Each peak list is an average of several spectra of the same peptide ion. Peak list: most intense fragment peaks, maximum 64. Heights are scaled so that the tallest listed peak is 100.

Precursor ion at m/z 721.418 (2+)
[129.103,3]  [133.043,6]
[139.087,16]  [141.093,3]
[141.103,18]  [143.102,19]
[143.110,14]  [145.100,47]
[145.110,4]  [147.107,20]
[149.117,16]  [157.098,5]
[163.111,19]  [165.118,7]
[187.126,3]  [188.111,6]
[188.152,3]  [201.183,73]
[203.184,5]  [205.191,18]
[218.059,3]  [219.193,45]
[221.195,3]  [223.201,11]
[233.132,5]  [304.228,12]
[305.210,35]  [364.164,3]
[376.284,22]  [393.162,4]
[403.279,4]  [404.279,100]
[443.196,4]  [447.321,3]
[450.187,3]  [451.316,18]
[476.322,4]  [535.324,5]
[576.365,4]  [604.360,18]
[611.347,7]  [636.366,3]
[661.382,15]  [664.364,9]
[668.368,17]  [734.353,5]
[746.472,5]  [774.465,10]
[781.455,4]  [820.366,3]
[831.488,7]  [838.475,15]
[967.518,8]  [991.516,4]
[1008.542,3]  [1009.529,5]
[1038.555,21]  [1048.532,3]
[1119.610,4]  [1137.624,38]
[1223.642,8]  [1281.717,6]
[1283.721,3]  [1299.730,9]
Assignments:
- y1, 451.316
- y2, 611.347
- y3, 668.368
- y4, 781.455
- y5, 838.475
- y6, 967.518
- y7, 1038.555
- b1, 404.279
- b3, 604.360
- b4, 661.382
- b5, 774.465
- b6, 831.488
- b7, 991.516
- a1, 376.284
- a2, 447.321
- a3, 576.365
- a5, 746.472
- imm C(cam), 133.043
- whole tag, 305.210
Match: [+304.2054]-VAEGLGC[+57.0215]K[+304.2054] (0.99)
Modifications: an iTRAQ 8-plex tag on the N-terminus, carbamidomethylation on C7 and an iTRAQ 8-plex tag on K8
Molecular formula: C48[13C]14H108N16[15N]2O18S
Theoretical neutral mass: 1440.8220 Da
Share of listed intensity explained: 39%
From protein: Glyoxylate carboligase (gcl, P0AEP7)
Order not shown by the fragments: none

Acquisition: The sample was sourced from Escherichia coli. Spectra were acquired by HCD fragmentation.